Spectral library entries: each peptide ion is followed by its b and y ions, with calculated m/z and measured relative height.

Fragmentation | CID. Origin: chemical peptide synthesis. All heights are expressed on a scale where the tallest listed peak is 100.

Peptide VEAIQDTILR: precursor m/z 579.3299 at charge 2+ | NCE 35
175.119 4 y1
229.118 36 b2
288.203 15 y2
300.155 34 b3
373.214 3 y6^2
401.287 8 y3
413.239 24 b4
429.756 2 y7^2
465.274 10 y8^2
502.335 13 y4
529.796 8 y9^2
541.298 11 b5
617.362 38 y5
656.325 6 b6
745.420 96 y6
757.373 3 b7
858.504 29 y7
870.457 9 b8
929.541 100 y8
983.541 9 b9
1058.584 3 y9

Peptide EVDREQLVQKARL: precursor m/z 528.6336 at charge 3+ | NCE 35
229.118 3 b2
244.171 2 y4^2
288.203 3 y2
308.200 2 y5^2
315.148 11 b5^2
357.735 12 y6^2
359.240 25 y3
379.177 6 b6^2
414.277 49 y7^2
435.719 8 b7^2
478.306 10 y8^2
485.254 22 b8^2
487.335 45 y4
500.246 7 b4
542.827 2 y9^2
613.330 4 b10^2
615.394 100 y5
620.878 6 y10^2
629.289 14 b5
648.849 3 b11^2
678.391 25 y11^2
714.462 27 y6
726.900 3 b12^2
727.926 12 y12^2
757.348 50 b6
827.546 4 y7
870.432 49 b7
969.500 13 b8
1097.559 4 b9

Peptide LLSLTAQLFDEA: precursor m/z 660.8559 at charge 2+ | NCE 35
219.098 5 y2
314.207 5 b3
334.124 27 y3
427.292 9 b4
481.193 36 y4
528.339 30 b5
594.277 100 y5
599.376 48 b6
722.336 48 y6
727.435 43 b7
793.373 25 y7
840.519 41 b8
894.420 20 y8
987.587 57 b9
1007.504 7 y9
1102.614 23 b10
1207.620 5 y11
1231.657 2 b11

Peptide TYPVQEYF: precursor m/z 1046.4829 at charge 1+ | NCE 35
586.251 4 y4
589.298 5 b5
718.341 13 b6
782.372 100 y6
881.404 20 b7

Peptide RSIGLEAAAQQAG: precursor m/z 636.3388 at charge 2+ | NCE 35
244.140 2 b2
275.135 6 y3
357.224 3 b3
399.727 10 b8^2
403.194 7 y4
414.246 2 b4
435.246 10 b9^2
474.231 9 y5
499.275 19 b10^2
527.330 16 b5
545.268 8 y6
563.304 81 b11^2
598.823 100 b12^2
616.305 9 y7
656.373 14 b6
727.410 18 b7
745.348 8 y8
798.447 39 b8
858.432 1 y9
869.484 33 b9
915.453 3 y10
997.543 29 b10
1028.537 2 y11
1115.569 12 y12
1125.601 2 b11

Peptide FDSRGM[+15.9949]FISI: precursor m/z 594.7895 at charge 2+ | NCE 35
219.134 44 y2
263.103 5 b2
332.218 5 y3
350.135 2 b3
429.184 5 b7^2
463.742 23 y8^2
479.286 4 y4
485.726 38 b8^2
506.236 16 b4
521.255 18 y9^2
529.242 66 b9^2
563.257 17 b5
710.293 11 b6
857.361 17 b7
926.476 11 y8
970.445 100 b8
1041.503 2 y9
1057.477 6 b9

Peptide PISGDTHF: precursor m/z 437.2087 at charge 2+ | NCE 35
166.086 6 y1
211.144 25 b2
298.176 4 b3
303.145 2 y2
355.198 21 b4
388.682 3 y7^2
404.193 26 y3
470.225 20 b5
519.220 1 y4
571.272 1 b6
576.241 6 y5
663.273 100 y6
708.331 6 b7
776.357 6 y7

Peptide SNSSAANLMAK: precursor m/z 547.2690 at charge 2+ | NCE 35
202.082 33 b2
218.150 14 y2
289.114 14 b3
349.190 19 y3
359.699 8 y7^2
376.146 6 b4
447.183 26 b5
462.274 13 y4
503.753 4 y10^2
518.221 6 b6
576.317 30 y5
632.263 3 b7
647.354 89 y6
718.392 66 y7
745.348 7 b8
805.424 57 y8
876.388 14 b9
892.456 100 y9
947.425 9 b10

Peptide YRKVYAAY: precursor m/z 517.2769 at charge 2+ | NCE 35
182.081 16 y1
253.118 19 y2
320.172 7 b2
324.155 2 y3
355.703 5 b5^2
391.221 26 b6^2
426.740 100 b7^2
435.745 30 y7^2
448.267 7 b3
487.219 5 y4
547.335 16 b4
710.398 21 b5
714.382 2 y6
781.436 51 b6
852.473 26 b7